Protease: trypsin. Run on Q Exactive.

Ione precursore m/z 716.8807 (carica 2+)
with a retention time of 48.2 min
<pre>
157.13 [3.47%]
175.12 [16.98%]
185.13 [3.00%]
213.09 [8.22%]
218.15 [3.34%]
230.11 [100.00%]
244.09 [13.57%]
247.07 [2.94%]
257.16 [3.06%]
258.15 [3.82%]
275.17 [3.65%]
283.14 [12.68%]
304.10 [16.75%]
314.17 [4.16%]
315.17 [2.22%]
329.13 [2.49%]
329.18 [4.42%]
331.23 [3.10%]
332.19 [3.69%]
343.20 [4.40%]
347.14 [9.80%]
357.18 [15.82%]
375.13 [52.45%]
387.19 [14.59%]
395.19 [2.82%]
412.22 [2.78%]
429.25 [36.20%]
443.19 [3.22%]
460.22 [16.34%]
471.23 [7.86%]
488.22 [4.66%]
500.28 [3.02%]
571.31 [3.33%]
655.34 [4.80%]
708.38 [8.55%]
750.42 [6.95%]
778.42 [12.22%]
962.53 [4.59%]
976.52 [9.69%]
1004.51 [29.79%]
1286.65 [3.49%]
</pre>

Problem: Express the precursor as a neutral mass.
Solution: The calculation (m/z − 1.00728) × 2 returns 1431.747 Da.

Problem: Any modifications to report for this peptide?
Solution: No modification to report.

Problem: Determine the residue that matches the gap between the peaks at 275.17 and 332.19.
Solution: Measured gap 57.02 versus residue mass 57.02: a match to glycine (G).

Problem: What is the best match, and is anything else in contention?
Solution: EGQRPPLPEPGQK
Probability correct: 99%

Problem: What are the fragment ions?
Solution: 257.16: y2-H2O, 258.15: y2-NH3, 275.17: y2, 283.14: int(PGQ), 315.17: y3-NH3, 332.19: y3, 412.22: y4-NH3, 429.25: y4, 471.23: b4, 655.34: y6, 750.42: y7-H2O, 778.42: b7, 962.53: y9, 976.52: a9, 1004.51: b9, 1286.65: b12

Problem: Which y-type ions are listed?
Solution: y2, y3, y4, y6 and y9.